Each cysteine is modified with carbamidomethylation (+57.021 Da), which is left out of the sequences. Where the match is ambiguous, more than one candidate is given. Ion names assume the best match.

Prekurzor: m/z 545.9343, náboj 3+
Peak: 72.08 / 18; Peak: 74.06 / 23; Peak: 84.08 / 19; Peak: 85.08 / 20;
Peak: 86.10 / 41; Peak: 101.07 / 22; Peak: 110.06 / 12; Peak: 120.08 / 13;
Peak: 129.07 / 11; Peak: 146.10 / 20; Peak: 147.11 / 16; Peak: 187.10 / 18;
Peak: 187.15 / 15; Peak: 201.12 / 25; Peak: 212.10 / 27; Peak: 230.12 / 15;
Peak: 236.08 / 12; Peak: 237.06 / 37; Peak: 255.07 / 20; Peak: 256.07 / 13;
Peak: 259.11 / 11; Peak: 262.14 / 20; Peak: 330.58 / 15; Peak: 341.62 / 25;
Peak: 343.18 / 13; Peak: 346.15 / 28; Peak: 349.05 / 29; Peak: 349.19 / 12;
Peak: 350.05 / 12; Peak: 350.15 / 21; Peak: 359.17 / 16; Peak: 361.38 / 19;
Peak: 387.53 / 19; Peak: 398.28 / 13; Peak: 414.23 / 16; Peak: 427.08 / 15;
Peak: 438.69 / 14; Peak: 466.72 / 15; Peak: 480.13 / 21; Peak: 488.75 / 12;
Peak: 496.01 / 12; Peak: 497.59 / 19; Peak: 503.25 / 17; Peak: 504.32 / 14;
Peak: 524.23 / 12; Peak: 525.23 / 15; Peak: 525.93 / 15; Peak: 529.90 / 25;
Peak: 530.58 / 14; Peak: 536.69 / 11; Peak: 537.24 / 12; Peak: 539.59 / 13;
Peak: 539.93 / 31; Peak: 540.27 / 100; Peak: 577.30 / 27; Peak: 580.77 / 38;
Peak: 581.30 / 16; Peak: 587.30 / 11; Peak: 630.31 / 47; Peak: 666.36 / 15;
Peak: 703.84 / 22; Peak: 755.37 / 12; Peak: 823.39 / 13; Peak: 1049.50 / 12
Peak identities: y1+ at 147.11, y1++ at 74.06, y2+ at 262.14, y5+ at 587.30, y8++ at 466.72, y9++ at 524.23, y10++ at 580.77, y11++ at 630.31, y12++ at 703.84, b2+ at 129.07, b3+ at 230.12, b10+ at 1049.50, y6-H2O++ at 349.19, b3-H2O+ at 212.10, b4-H2O+ at 359.17, p-H2O+++ at 539.93, p-NH3+++ at 540.27, imm(V) at 72.08, imm(L/I) at 86.10, imm(F) at 120.08
Top candidate: GATFVIDCGKPVEDK (confidence 0.90)
Modified residues: only the fixed ones
Precursor mass error: -10.0 ppm
Bond coverage: 9 of 14
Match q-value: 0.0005
Protein match: Large ribosomal subunit protein eL22 (L484_006198, W9S4M4)
Position in protein: 15-29
Residues the ladder does not order: G1-A2, C8-K10, P11-E13

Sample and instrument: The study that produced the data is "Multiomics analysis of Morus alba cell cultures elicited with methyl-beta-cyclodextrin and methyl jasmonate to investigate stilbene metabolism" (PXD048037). Biological source: Morus alba. Experimental condition: material: suspension culture cells; extract: total protein, phenol extraction, tryptic digest; treatment: control (unelicited); time: 72 h. Cleaved with trypsin. Spectra were acquired by CID fragmentation; the instrument was 6550 iFunnel Q-TOF LC/MS.